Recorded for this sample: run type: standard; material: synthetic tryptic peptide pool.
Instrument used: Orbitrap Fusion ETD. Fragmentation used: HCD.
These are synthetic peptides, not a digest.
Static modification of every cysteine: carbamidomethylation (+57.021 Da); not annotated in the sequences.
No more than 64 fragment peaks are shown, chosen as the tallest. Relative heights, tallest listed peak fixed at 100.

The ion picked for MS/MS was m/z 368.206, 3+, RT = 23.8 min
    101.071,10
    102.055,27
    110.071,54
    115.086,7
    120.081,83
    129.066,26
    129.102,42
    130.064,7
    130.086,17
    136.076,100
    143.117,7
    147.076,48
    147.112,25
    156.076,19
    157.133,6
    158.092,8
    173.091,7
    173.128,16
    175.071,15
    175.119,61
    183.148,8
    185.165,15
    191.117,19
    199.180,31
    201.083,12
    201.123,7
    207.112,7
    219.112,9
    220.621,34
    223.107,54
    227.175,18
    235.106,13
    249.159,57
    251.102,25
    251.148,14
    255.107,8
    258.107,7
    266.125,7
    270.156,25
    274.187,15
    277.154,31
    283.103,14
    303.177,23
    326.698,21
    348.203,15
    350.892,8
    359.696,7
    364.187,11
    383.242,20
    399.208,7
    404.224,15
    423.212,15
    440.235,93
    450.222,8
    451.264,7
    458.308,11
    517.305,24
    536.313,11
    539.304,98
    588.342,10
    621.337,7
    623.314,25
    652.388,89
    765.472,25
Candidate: SSYLLVHQR
Probability: 99%
Molecular formula: C49H79N15O14
Bonds covered: 7 of 8
Observed mass: 1101.596 Da
Termini: one end was not made by the enzyme
Explained peaks:
    101.071,10 "imm Q"
    102.055,27 "unknown"
    110.071,54 "imm H"
    115.086,7 "unknown"
    120.081,83 "unknown"
    129.066,26 "unknown"
    129.102,42 "unknown"
    130.064,7 "unknown"
    130.086,17 "unknown"
    136.076,100 "imm Y"
    143.117,7 "unknown"
    147.076,48 "a2"
    147.112,25 "unknown"
    156.076,19 "unknown"
    157.133,6 "unknown"
    158.092,8 "y1-NH3"
    173.091,7 "unknown"
    173.128,16 "unknown"
    175.071,15 "b2"
    175.119,61 "y1"
    183.148,8 "unknown"
    185.165,15 "unknown"
    191.117,19 "unknown"
    199.180,31 "internal LL-CO"
    201.083,12 "unknown"
    201.123,7 "unknown"
    207.112,7 "unknown"
    219.112,9 "unknown"
    220.621,34 "y3++"
    223.107,54 "internal SY-CO"
    227.175,18 "internal LL"
    235.106,13 "unknown"
    249.159,57 "internal YL-CO"
    251.102,25 "internal SY"
    251.148,14 "unknown"
    255.107,8 "unknown"
    258.107,7 "unknown"
    266.125,7 "internal HQ"
    270.156,25 "y4++"
    274.187,15 "unknown"
    277.154,31 "internal YL"
    283.103,14 "unknown"
    303.177,23 "y2"
    326.698,21 "y5++"
    348.203,15 "unknown"
    350.892,8 "unknown"
    359.696,7 "unknown"
    364.187,11 "internal SYL"
    383.242,20 "y6++"
    399.208,7 "unknown"
    404.224,15 "unknown"
    423.212,15 "y3-NH3"
    440.235,93 "y3"
    450.222,8 "unknown"
    451.264,7 "unknown"
    458.308,11 "unknown"
    517.305,24 "unknown"
    536.313,11 "unknown"
    539.304,98 "y4"
    588.342,10 "unknown"
    621.337,7 "unknown"
    623.314,25 "unknown"
    652.388,89 "y5"
    765.472,25 "y6"